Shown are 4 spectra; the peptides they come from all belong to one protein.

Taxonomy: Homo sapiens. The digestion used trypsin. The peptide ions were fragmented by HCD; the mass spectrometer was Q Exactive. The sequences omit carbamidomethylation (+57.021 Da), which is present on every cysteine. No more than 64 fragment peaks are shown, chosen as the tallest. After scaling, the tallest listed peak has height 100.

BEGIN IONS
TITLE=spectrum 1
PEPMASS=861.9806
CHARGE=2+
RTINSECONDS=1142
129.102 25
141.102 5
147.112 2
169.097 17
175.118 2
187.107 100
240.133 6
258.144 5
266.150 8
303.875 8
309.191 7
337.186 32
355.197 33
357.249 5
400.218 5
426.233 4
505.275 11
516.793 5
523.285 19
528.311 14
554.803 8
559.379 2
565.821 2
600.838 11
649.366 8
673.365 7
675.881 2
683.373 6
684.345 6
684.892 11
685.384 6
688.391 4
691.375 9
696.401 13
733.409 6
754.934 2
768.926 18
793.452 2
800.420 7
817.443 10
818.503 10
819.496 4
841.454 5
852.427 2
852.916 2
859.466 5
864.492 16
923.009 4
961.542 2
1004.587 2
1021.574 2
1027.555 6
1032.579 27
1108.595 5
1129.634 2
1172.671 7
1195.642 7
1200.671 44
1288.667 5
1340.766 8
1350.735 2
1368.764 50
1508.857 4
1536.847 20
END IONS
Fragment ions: 187.107 (y(2)), 355.197 (y(4)), 426.233 (y(5)), 523.285 (y(6)), 691.375 (y(8)), 859.466 (y(10)), 1027.555 (y(12)), 1195.642 (y(14)), 258.144 (b(2)), 400.218 (b(4)), 528.311 (b(5)), 696.401 (b(7)), 793.452 (b(8)), 864.492 (b(9)), 961.542 (b(10)), 1032.579 (b(11)), 516.793 (b(11)^2+), 1129.634 (b(12)), 1200.671 (b(13)), 600.838 (b(13)^2+), 649.366 (b(14)^2+), 1368.764 (b(15)), 733.409 (b(16)^2+), 1536.847 (b(17)), 768.926 (b(17)^2+), 169.097 (y(2)-H2O), 337.186 (y(4)-H2O), 240.133 (b(2)-H2O), 1350.735 (b(15)-H2O), 675.881 (b(15)-H2O^2+), 1004.587 (a(11)), 1172.671 (a(13)), 1340.766 (a(15)), 1508.857 (a(17)), 266.150 (internal PAP), 505.275 (internal PAPAPA)
Peptide: KEAAKPAPAPAPAPAPAPA
Reliability: near certain

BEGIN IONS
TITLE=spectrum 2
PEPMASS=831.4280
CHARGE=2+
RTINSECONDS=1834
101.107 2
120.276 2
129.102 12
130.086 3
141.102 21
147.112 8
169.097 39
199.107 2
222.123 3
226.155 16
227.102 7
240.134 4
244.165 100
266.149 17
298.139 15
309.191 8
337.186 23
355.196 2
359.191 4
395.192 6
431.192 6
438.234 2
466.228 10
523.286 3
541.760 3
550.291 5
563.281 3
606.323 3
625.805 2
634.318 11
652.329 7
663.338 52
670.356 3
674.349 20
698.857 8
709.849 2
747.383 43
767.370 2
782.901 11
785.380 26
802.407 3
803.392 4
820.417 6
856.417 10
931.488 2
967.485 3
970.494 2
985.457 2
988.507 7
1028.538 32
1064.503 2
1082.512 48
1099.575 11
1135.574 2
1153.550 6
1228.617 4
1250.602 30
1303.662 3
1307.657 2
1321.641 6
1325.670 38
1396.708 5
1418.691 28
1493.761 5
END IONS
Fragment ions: 147.112 (y(1)), 244.165 (y(2)), 359.191 (y(3)), 674.349 (y(6)), 803.392 (y(7)), 931.488 (y(8)), 1028.538 (y(9)), 1099.575 (y(10)), 550.291 (y(10)^2+), 1228.617 (y(11)), 1325.670 (y(12)), 663.338 (y(12)^2+), 1396.708 (y(13)), 698.857 (y(13)^2+), 1493.761 (y(14)), 747.383 (y(14)^2+), 782.901 (y(15)^2+), 169.097 (b(2)), 266.149 (b(3)), 337.186 (b(4)), 563.281 (b(6)), 634.318 (b(7)), 988.507 (b(10)), 1303.662 (b(13)), 1418.691 (b(14)), 709.849 (b(14)^2+), 129.102 (y(1)-H2O), 130.086 (y(1)-NH3), 226.155 (y(2)-H2O), 785.380 (y(7)-H2O), 1307.657 (y(12)-H2O), 970.494 (b(10)-H2O), 141.102 (a(2)), 309.191 (a(4)), 606.323 (a(7)), 199.107 (internal PE-CO), 227.102 (internal PE), 240.134 (internal APA), 298.139 (internal APE), 355.196 (internal PKE), 395.192 (internal PAPE), 431.192 (internal PAFD), 466.228 (internal PAPEA), 523.286 (internal PEAPK), 652.329 (internal PEAPKE), 670.356 (internal PKEPAF), 101.107 (imm(K))
Peptide: PAPAPEAPKEPAFDPK
Reliability: near certain

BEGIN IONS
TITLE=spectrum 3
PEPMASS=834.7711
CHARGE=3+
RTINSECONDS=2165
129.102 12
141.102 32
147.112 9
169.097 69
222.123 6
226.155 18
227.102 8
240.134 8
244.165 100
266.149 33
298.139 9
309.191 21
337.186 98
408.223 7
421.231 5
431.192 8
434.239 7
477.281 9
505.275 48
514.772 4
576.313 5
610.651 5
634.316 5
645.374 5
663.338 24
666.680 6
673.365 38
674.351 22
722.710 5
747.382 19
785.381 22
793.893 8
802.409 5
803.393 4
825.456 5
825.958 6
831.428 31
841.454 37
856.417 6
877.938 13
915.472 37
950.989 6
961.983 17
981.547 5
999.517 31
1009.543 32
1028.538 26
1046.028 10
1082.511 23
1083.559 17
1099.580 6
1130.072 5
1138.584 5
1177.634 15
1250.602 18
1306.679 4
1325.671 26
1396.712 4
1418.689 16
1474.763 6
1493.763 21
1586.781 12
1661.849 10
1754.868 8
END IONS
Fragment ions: 147.112 (y(1)), 244.165 (y(2)), 674.351 (y(6)), 803.393 (y(7)), 1028.538 (y(9)), 514.772 (y(9)^2+), 1099.580 (y(10)), 1325.671 (y(12)), 663.338 (y(12)^2+), 1396.712 (y(13)), 1493.763 (y(14)), 747.382 (y(14)^2+), 1661.849 (y(16)), 831.428 (y(16)^2+), 915.472 (y(18)^2+), 950.989 (y(19)^2+), 999.517 (y(20)^2+), 1083.559 (y(22)^2+), 169.097 (b(2)), 266.149 (b(3)), 337.186 (b(4)), 434.239 (b(5)), 505.275 (b(6)), 673.365 (b(8)), 841.454 (b(10)), 1009.543 (b(12)), 1177.634 (b(14)), 1474.763 (b(17)), 1130.072 (b(24)^2+), 129.102 (y(1)-H2O), 226.155 (y(2)-H2O), 785.381 (y(7)-H2O), 141.102 (a(2)), 309.191 (a(4)), 477.281 (a(6)), 645.374 (a(8)), 981.547 (a(12)), 227.102 (internal PE), 240.134 (internal APA), 298.139 (internal APE), 431.192 (internal PAFD)
Peptide: PAPAPAPAPAPAPAPEAPKEPAFDPK
Reliability: near certain

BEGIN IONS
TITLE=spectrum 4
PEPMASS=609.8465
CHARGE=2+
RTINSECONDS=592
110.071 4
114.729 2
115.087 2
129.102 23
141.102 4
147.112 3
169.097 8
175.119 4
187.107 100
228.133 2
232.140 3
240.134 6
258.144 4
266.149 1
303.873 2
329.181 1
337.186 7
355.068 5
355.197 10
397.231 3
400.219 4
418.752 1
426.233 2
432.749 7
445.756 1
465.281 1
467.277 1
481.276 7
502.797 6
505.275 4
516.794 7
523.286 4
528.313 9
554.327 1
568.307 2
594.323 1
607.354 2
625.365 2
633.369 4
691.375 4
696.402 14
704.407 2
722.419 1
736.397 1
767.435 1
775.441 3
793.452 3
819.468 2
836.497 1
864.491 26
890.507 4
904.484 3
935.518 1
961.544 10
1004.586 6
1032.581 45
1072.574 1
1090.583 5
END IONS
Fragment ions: 187.107 (y(2)), 355.197 (y(4)), 426.233 (y(5)), 523.286 (y(6)), 594.323 (y(7)), 691.375 (y(8)), 819.468 (y(9)), 890.507 (y(10)), 445.756 (y(10)^2+), 1090.583 (y(12)), 258.144 (b(2)), 329.181 (b(3)), 400.219 (b(4)), 528.313 (b(5)), 625.365 (b(6)), 696.402 (b(7)), 793.452 (b(8)), 397.231 (b(8)^2+), 864.491 (b(9)), 432.749 (b(9)^2+), 961.544 (b(10)), 481.276 (b(10)^2+), 1032.581 (b(11)), 516.794 (b(11)^2+), 169.097 (y(2)-H2O), 337.186 (y(4)-H2O), 1072.574 (y(12)-H2O), 240.134 (b(2)-H2O), 607.354 (b(6)-H2O), 775.441 (b(8)-H2O), 836.497 (a(9)), 1004.586 (a(11)), 266.149 (internal PAP), 505.275 (internal PAPAPA)
Peptide: KEAAKPAPAPAPA
Reliability: near certain

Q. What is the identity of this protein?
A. Myosin light chain 4 (MYL4, P12829).

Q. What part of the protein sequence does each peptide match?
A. KEAAKPAPAPAPA (10-22), KEAAKPAPAPAPAPAPAPA (10-28), PAPAPAPAPAPAPAPEAPKEPAFDPK (17-42), PAPAPEAPKEPAFDPK (27-42).

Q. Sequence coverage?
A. The covered part amounts to 33 of 197 residues (17%).